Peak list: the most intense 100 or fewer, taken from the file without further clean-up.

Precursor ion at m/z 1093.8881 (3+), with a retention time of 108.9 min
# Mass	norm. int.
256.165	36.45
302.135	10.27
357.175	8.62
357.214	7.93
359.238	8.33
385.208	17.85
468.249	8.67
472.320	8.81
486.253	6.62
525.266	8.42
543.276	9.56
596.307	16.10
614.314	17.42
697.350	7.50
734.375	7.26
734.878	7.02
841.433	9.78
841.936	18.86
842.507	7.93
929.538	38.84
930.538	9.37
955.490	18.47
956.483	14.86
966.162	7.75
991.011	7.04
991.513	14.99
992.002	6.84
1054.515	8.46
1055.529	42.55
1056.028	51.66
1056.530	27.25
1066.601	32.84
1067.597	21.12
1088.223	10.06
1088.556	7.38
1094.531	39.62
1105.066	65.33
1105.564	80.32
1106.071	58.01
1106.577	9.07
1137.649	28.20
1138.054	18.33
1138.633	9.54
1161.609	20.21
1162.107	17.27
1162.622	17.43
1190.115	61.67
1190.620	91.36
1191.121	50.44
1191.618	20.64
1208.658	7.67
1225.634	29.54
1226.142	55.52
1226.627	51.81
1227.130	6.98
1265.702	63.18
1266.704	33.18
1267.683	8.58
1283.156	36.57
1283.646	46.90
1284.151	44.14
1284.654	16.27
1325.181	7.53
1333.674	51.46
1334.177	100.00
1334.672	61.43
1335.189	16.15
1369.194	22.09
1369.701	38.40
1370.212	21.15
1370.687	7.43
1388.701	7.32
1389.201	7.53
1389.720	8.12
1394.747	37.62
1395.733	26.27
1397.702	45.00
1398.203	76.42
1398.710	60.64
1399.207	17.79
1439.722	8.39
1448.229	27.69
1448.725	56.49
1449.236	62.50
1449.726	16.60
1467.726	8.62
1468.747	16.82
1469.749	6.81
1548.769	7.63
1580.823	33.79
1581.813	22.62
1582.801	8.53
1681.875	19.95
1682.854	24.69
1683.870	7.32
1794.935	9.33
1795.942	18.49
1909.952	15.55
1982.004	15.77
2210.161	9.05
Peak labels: [(256.165, "b3"), (302.135, "int(AET)"), (357.175, "int(DAGI)"), (357.214, "a4"), (359.238, "y3"), (385.208, "b4"), (468.249, "b5-H2O"), (472.320, "y4"), (486.253, "b5"), (525.266, "b6-H2O"), (543.276, "b6"), (596.307, "b7-H2O"), (614.314, "b7"), (697.350, "b8-H2O"), (841.433, "y16²⁺"), (841.936, "y16²⁺ isotope"), (842.507, "y8"), (929.538, "y9"), (930.538, "y9 isotope"), (955.490, "y18²⁺"), (991.011, "y19²⁺"), (991.513, "y19²⁺ isotope"), (1055.529, "y20²⁺"), (1056.028, "y20²⁺ isotope"), (1056.530, "y20²⁺ 2nd isotope"), (1066.601, "y10"), (1067.597, "y10 isotope"), (1088.223, "precursor-NH3³⁺"), (1088.556, "precursor-NH3³⁺ isotope"), (1105.066, "y21²⁺"), (1105.564, "y21²⁺ isotope"), (1106.071, "y21²⁺ 2nd isotope"), (1106.577, "y21²⁺ 3rd isotope"), (1137.649, "y11"), (1161.609, "y22²⁺"), (1162.107, "y22²⁺ isotope"), (1190.115, "y23²⁺"), (1190.620, "y23²⁺ isotope"), (1191.121, "y23²⁺ 2nd isotope"), (1191.618, "y23²⁺ 3rd isotope"), (1208.658, "y12"), (1225.634, "y24²⁺"), (1226.142, "y24²⁺ isotope"), (1265.702, "y13"), (1266.704, "y13 isotope"), (1283.156, "y25²⁺"), (1283.646, "y25²⁺ isotope"), (1284.151, "y25²⁺ 2nd isotope"), (1284.654, "y25²⁺ 3rd isotope"), (1333.674, "y26²⁺"), (1334.177, "y26²⁺ isotope"), (1334.672, "y26²⁺ 2nd isotope"), (1369.194, "y27²⁺"), (1369.701, "y27²⁺ isotope"), (1370.212, "y27²⁺ 2nd isotope"), (1370.687, "b15"), (1388.701, "y28-H2O²⁺"), (1389.201, "y28-H2O²⁺ isotope"), (1394.747, "y14"), (1397.702, "y28²⁺"), (1398.203, "y28²⁺ isotope"), (1398.710, "y28²⁺ 2nd isotope"), (1399.207, "y28²⁺ 3rd isotope"), (1439.722, "y29-NH3²⁺"), (1448.229, "y29²⁺"), (1448.725, "y29²⁺ isotope"), (1449.236, "y29²⁺ 2nd isotope"), (1449.726, "y29²⁺ 3rd isotope"), (1580.823, "y15"), (1581.813, "y15 isotope"), (1681.875, "y16"), (1794.935, "y17"), (1795.942, "y17 isotope"), (1909.952, "y18")]
Top candidate: ALAETGATDAGIVEADLTWEGAAHSAAEVLALR
Confidence: confident, 99%
Molecular formula: C142H227N39O50
Theoretical neutral mass: 3278.6419 Da
Error: +0.2 ppm
Protein: Transcriptional regulator, LacI family (Pden_5078, A1BC94)
Residues: 206-238
Precursor neutral mass: 3278.642 Da
Order taken from the database: A1-A3, A26-V29, A31-R33

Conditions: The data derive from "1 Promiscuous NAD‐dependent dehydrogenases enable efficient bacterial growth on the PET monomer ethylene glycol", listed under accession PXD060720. Biological source: Paracoccus denitrificans SD1. Sample details: material: cells. Protein cleavage by trypsin. Data were collected with HCD fragmentation on Orbitrap Exploris 480.